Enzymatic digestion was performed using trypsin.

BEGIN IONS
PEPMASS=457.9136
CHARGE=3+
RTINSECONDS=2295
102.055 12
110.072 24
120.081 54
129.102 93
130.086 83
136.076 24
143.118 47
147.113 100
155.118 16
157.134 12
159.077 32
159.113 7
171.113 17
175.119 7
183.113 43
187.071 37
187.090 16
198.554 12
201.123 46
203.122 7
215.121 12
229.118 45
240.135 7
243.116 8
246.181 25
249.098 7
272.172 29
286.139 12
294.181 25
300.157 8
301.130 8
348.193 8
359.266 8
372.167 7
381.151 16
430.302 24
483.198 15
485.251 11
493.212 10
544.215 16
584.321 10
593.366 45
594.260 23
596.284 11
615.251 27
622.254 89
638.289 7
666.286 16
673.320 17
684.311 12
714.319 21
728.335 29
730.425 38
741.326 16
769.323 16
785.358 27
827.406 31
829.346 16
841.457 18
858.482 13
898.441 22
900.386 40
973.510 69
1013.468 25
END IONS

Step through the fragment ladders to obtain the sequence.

Precursor record: m/z 457.9136 | charge 3+ | neutral mass 1370.719 Da.

In the y series, reading runs from the C-terminus and begins at water plus a proton (19.018):
y1 147.113: +128.095 = K
y2 246.181: +99.068 = V
y3 359.266: +113.085 = L/I
y4 430.302: +71.036 = A
y5 593.366: +163.064 = Y
y6 730.425: +137.059 = H
y7 858.482: +128.057 = Q
y8 973.510: +115.028 = D
What remains between the final y ion and the whole peptide (MH+)? 398.22 = a gap, left open

The b-ion series, read from the N-terminus, with a start of 1.007 (one proton):
b2 229.118: +228.111 = possibly D + L/I, or E + V, or M + P
b3 300.157: +71.039 = A
b(n) 1013.468: +713.311 = a gap, left open
Difference between MH+ less water and the last b ion: 340.25 = a gap, left open

Across the two ladders, b 300.157 to the complement of y 973.510: 99.07 = V

Sequence with mass gaps: <228.111>AVDQHYALVK. Leu and Ile weigh the same, so both are written L.

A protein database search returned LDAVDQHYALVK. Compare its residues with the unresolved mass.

The gap of 228.111 is LD, calculated 228.111.
Calculated mass 1370.719 Da; observed 1370.719 Da.

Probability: 0.99
Fragment annotation: [(147.113, "y1"), (129.102, "y1-18"), (130.086, "y1-17"), (973.510, "y8"), (201.123, "a2"), (229.118, "b2"), (593.366, "y5"), (730.425, "y6"), (246.181, "y2"), (1013.468, "b9"), (136.076, "imm Y"), (430.302, "y4"), (110.072, "imm H"), (841.457, "y7-17"), (381.151, "internal DQH"), (544.215, "internal DQHY"), (858.482, "y7"), (286.139, "internal DAV"), (485.251, "internal HYAL"), (348.193, "internal YAL"), (300.157, "b3"), (359.266, "y3"), (372.167, "internal HYA")]